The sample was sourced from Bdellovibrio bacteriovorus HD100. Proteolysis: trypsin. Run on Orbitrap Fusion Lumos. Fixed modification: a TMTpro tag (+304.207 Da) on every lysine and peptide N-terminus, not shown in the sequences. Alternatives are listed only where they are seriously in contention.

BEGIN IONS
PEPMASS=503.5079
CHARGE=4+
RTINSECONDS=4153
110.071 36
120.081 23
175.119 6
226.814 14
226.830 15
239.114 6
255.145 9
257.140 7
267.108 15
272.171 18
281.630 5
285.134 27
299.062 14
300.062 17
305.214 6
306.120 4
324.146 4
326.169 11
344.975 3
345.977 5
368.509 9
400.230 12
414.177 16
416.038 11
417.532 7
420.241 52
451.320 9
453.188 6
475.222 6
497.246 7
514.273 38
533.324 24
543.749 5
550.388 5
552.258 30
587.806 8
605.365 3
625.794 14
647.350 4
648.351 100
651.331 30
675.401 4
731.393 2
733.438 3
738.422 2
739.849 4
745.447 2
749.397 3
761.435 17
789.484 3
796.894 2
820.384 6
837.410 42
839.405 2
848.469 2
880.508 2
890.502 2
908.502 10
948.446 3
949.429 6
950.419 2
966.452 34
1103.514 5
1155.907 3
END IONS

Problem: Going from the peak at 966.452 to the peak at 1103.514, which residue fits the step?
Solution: Difference 137.062, in line with histidine (H) (residue mass 137.059).

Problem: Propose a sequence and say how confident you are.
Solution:
  DLDIFHEWHNQPR | 99%

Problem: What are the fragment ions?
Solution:
- 110.071: immonium H
- 120.081: immonium F
- 175.119: y(1)+
- 239.114: HE-CO internal
- 255.145: y(2)-NH3+
- 257.140: FH-CO internal
- 267.108: HE internal
- 272.171: y(2)+
- 285.134: FH internal
- 305.214: intact tag
- 324.146: WH internal
- 326.169: y(5)++
- 368.509: y(8)+++
- 400.230: y(3)+
- 414.177: FHE internal
- 417.532: y(9)+++
- 420.241: b(1)+
- 453.188: HEW internal
- 475.222: y(7)-NH3++
- 497.246: y(4)-NH3+
- 514.273: y(4)+
- 533.324: b(2)+
- 543.749: y(8)-NH3++
- 552.258: y(8)++
- 587.806: b(7)++
- 625.794: y(9)++
- 648.351: b(3)+
- 651.331: y(5)+
- 733.438: a(4)+
- 739.849: y(11)++
- 761.435: b(4)+
- 820.384: y(6)-NH3+
- 837.410: y(6)+
- 880.508: a(5)+
- 908.502: b(5)+
- 948.446: y(7)-H2O+
- 949.429: y(7)-NH3+
- 966.452: y(7)+
- 1103.514: y(8)+

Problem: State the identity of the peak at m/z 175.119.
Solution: The peak at m/z 175.119 belongs to y(1)+, i.e. the last residue (R), charge 1+.

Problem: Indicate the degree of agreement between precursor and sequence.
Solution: The m/z calculates to 503.5081, so the error is -0.4 ppm.

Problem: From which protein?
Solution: Aerobactin siderophore biosynthesis protein iucB (iucB, Q6MMQ1), residues 163 to 175.